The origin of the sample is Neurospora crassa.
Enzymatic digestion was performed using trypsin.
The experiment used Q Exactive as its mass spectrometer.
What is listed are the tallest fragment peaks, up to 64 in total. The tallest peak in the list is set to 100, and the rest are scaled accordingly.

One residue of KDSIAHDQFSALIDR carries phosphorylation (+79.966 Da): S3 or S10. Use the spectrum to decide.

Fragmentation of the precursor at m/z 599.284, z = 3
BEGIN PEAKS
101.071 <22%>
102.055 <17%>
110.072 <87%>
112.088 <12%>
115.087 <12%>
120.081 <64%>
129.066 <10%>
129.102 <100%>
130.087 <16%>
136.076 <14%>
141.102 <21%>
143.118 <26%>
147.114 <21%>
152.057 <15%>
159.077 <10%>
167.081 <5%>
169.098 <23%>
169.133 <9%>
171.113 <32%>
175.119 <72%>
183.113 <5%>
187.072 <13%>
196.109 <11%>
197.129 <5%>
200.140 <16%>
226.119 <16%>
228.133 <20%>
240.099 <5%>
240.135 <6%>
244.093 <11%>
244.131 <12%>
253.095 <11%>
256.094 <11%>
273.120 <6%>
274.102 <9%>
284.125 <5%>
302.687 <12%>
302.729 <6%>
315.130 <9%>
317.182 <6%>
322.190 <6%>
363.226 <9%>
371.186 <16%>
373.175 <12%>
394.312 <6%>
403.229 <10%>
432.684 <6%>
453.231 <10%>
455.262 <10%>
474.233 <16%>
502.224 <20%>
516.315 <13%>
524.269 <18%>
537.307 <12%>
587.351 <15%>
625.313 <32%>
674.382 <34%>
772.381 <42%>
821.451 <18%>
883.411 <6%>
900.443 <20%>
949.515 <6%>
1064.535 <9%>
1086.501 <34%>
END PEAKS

Localization to S3 is in line with y6 at 674.382, y7 at 821.451 and y9 at 1064.535; localization to S10 is not. The location is S3: KDS(ph)IAHDQFSALIDR.

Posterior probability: 99%
Ion assignments: 101.071: imm(Q) | 110.072: imm(H) | 112.088: imm(R-NH3) | 120.081: imm(F) | 175.119: y1 | 226.119: b2-H2O | 244.131: b2 | 273.120: y2-NH3 | 322.190: internal IAH | 403.229: y3 | 516.315: y4 | 587.351: y5 | 674.382: y6 | 821.451: y7 | 949.515: y8 | 1064.535: y9